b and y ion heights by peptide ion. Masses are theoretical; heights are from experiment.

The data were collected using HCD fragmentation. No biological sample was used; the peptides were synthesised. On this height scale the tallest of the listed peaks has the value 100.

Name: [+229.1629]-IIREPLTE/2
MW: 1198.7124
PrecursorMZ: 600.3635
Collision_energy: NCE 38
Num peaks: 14
148.060 40 y1
249.108 100 y2
343.254 57 b1
371.245 70 b4^2+
419.771 34 b5^2+
456.338 45 b2
459.245 28 y4
476.313 40 b6^2+
526.837 45 b7^2+
612.439 11 b3
741.482 17 b4
744.389 9 y6
857.473 43 y7
951.619 17 b6

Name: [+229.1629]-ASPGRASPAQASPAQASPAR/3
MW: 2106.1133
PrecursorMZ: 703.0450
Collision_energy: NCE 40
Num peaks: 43
172.108 5 y3^2+
175.119 66 y1
301.207 25 b1
343.209 29 y3
349.711 22 b5^2+
385.230 4 b6^2+
388.239 46 b2
399.217 11 y8^2+
428.746 12 b7^2+
430.241 18 y4
477.272 2 b8^2+
501.278 25 y5
512.790 12 b9^2+
542.314 10 b4
576.820 45 b10^2+
612.338 38 b11^2+
626.326 4 y13^2+
629.337 21 y6
655.854 76 b12^2+
700.374 22 y7
704.381 5 b13^2+
739.899 45 b14^2+
783.411 2 y16^2+
797.426 100 y8
803.929 49 b15^2+
839.447 83 b16^2+
856.484 5 b7
860.448 29 y18^2+
882.963 21 b17^2+
884.458 56 y9
903.964 26 y19^2+
955.496 60 y10
967.008 27 b19^2+
1024.574 6 b9
1083.554 26 y11
1152.632 9 b10
1154.591 21 y12
1223.669 5 b11
1251.644 44 y13
1310.701 15 b12
1338.676 19 y14
1409.713 19 y15
1478.791 4 b14

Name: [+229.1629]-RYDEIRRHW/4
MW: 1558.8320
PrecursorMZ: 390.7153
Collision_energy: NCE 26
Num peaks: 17
193.639 5 b1^2+
205.097 10 y1
332.684 100 b3^2+
342.156 8 y2
384.225 77 y5^2+
397.206 67 b4^2+
406.902 44 b7^3+
448.746 18 y6^2+
452.588 28 b8^3+
453.748 3 b5^2+
498.257 3 y3
506.260 8 y7^2+
531.798 6 b6^2+
587.791 7 y8^2+
609.849 12 b7^2+
664.362 5 b3
793.404 3 b4

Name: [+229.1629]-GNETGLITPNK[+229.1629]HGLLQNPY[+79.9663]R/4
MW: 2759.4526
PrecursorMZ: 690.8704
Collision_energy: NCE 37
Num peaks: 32
175.119 21 y1
258.104 3 y3^2+
287.192 2 b1
401.235 9 b2
418.149 3 y2
515.201 22 y3
530.277 13 b3
574.330 6 b12^3+
582.640 30 y12^3+
589.279 5 y9^2+
593.337 15 b13^3+
616.322 11 y13^3+
629.244 16 y4
631.032 5 b14^3+
654.017 6 y14^3+
668.726 5 b15^3+
688.346 100 b5
711.412 5 b16^3+
757.303 6 y5
767.908 6 y10^2+
792.461 6 b11^2+
801.430 88 b6
825.430 11 y19^3+
870.387 13 y6
873.456 75 y12^2+
914.514 21 b7
923.980 24 y13^2+
980.522 9 y14^2+
983.471 7 y7
1015.562 8 b8
1040.492 19 y8
1177.551 8 y9

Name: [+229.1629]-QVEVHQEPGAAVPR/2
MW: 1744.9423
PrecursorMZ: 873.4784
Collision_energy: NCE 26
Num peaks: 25
175.119 11 y1
272.172 31 y2
358.229 43 b1
371.240 7 y3
442.277 7 y4
457.297 28 b2
540.288 9 b7^2+
586.340 49 b3
652.843 5 b10^2+
667.389 100 y7
685.408 52 b4
688.362 17 b11^2+
694.868 7 y13^2+
737.896 20 b12^2+
796.431 24 y8
822.467 20 b5
924.490 22 y9
950.526 23 b6
1061.549 49 y10
1079.568 82 b7
1160.617 28 y11
1289.660 24 y12
1375.717 5 b11
1388.728 31 y13
1474.785 16 b12

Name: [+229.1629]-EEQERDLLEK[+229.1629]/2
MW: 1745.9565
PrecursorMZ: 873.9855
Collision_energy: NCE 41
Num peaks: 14
359.213 19 b1
376.276 100 y1
488.255 22 b2
505.318 16 y2
616.314 14 b3
618.402 14 y3
630.361 12 y8^2+
694.883 18 y9^2+
731.486 49 y4
745.357 16 b4
846.513 16 y5
901.458 14 b5
1016.485 21 b6
1371.695 16 b9

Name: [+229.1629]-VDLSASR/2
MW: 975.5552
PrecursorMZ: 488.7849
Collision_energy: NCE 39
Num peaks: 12
175.119 92 y1
262.151 7 y2
329.239 22 b1
333.188 6 y3
420.220 10 y4
444.266 85 b2
533.304 100 y5
557.350 27 b3
644.382 54 b4
648.331 28 y6
715.419 37 b5
802.451 23 b6

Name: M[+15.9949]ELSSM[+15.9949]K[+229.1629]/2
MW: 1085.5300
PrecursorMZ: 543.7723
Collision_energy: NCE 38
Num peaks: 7
277.085 94 b2
376.276 49 y1
390.169 65 b3
523.311 21 y2
610.343 47 y3
697.375 100 y4
810.459 26 y5

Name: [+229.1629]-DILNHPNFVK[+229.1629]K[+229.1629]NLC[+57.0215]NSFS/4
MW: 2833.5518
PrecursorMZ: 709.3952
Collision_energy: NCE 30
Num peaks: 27
106.050 1 y1
253.118 7 y2
340.150 1 y3
345.197 7 b1
411.737 45 b5^2+
458.281 9 b2
517.285 7 b7^2+
571.365 16 b3
590.819 3 b8^2+
614.224 3 y5
640.353 4 b9^2+
665.410 4 b11^3+
671.705 70 y13^3+
685.408 100 b4
703.424 4 b12^3+
717.391 7 y14^3+
741.119 4 b13^3+
778.437 7 y9^2+
794.463 19 b14^3+
822.467 49 b5
827.971 6 y10^2+
830.795 1 y17^3+
832.477 6 b15^3+
861.488 7 b16^3+
901.505 10 y11^2+
958.527 13 y12^2+
1007.053 75 y13^2+

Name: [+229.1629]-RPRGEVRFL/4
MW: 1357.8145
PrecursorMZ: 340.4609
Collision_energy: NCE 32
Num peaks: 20
132.102 33 y1
193.639 63 b1^2+
213.813 20 b3^3+
232.820 10 b4^3+
242.166 7 b2^2+
275.835 100 b5^3+
279.170 20 y2
308.857 17 b6^3+
320.216 7 b3^2+
325.191 10 y8^3+
360.891 27 b7^3+
386.271 3 b1
409.914 17 b8^3+
413.248 40 b5^2+
435.271 43 y3
462.782 50 b6^2+
487.283 53 y8^2+
534.340 30 y4
663.382 7 y5
720.404 10 y6

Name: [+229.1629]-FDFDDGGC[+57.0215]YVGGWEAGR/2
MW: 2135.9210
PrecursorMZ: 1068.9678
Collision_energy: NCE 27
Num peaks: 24
175.119 10 y1
232.140 5 y2
303.178 21 y3
377.239 17 b1
432.220 7 y4
492.266 59 b2
639.334 10 b3
675.321 6 y6
732.342 24 y7
754.361 55 b4
831.411 6 y8
869.388 100 b5
926.409 4 b6
983.431 5 b7
994.474 5 y9
1143.461 4 b8
1268.548 58 y12
1306.525 6 b9
1383.575 22 y13
1405.593 11 b10
1498.602 5 y14
1645.670 10 y15
1760.697 4 y16
1834.758 3 b14